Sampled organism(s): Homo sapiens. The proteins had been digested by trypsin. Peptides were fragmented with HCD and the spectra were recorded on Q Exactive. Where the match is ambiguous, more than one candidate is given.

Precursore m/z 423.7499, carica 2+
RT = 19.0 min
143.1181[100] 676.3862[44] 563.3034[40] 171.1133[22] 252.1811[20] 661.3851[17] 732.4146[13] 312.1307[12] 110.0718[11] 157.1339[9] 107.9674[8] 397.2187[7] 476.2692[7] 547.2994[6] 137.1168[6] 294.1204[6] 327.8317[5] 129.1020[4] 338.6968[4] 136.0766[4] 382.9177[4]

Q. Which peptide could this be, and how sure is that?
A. GILSSHPK(+8)
Posterior probability: 99%

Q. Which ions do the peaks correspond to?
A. y2 +PK(+8) = 252.1811, y4 +SH = 476.2692, y5 +S = 563.3034, y6 +L = 676.3862, y6++ = 338.6968, b2 +GI = 171.1133, y1-H2O = 137.1168, a2 = 143.1181, int SSH-H2O = 294.1204, int SSH = 312.1307, immonium H = 110.0718

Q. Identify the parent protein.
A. OCIA domain-containing protein 1 (OCIAD1, Q9NX40), residues 65 to 72.

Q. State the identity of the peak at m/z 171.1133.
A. Ion: b2. m/z: 171.1133. Corresponds to the first 2 residues (GI), charge 1+.

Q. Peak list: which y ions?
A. y2, y4, y5 and y6.

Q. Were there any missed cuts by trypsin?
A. None were missed.